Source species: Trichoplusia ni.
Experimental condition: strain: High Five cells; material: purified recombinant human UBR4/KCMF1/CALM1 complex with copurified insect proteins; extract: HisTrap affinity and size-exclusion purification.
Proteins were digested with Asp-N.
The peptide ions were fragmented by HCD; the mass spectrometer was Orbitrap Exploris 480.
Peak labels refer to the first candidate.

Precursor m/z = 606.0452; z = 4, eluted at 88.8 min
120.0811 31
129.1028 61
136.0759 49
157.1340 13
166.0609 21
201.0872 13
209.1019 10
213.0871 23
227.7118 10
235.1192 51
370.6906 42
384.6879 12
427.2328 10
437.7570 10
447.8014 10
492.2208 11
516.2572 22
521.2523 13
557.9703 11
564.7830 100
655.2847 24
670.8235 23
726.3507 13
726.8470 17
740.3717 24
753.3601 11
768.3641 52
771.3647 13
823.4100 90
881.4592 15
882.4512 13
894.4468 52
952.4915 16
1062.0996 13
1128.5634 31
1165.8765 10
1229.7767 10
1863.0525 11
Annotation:
mz,ion
120.0811,immonium F
136.0759,immonium Y
201.0872,internal AE
209.1019,internal HA
213.0871,internal PD
235.1192,internal PH
384.6879,b6(2+)
492.2208,b4
516.2572,y8(2+)
564.7830,y9(2+)
655.2847,b5
670.8235,y11(2+)
726.3507,y5
740.3717,a6
768.3641,b6
823.4100,y6
881.4592,b7
894.4468,y7
952.4915,b8
1128.5634,y9
Best hit: DGYRYILAEPDPHAPFRQEF
Certainty: very strong
Close rivals: none in contention
Modifications: none
Calculated monoisotopic mass: 2420.1549 Da
Error: -1.3 ppm
Backbone bonds with an ion: 11 of 19
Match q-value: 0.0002
Source protein: Set1/Ash2 histone methyltransferase complex subunit ASH2 isoform X1 (LOC113500636, A0A7E5W9X6)
Position in protein: 284-303
Residues whose order the peaks leave open: D1-R4, P10-D11, F16-F20